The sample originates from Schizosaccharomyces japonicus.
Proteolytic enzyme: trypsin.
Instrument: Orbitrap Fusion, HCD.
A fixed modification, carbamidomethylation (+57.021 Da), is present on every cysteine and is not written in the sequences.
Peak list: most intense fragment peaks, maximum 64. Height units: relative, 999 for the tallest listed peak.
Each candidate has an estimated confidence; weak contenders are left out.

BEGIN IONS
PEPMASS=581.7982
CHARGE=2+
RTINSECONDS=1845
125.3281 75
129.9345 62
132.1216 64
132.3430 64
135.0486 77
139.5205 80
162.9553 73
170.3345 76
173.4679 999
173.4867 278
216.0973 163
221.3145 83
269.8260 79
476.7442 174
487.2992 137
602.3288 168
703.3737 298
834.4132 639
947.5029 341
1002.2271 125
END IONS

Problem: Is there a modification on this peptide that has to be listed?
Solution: None.

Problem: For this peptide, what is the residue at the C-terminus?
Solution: That is arginine (R).

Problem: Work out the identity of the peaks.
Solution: y7 = 834.4132; y8 = 947.5029; y6 = 703.3737; y5 = 602.3288; b2 = 216.0973; y4 = 487.2992

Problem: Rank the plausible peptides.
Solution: NTIMTDAQLR
Match probability: 0.99

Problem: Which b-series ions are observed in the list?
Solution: b2.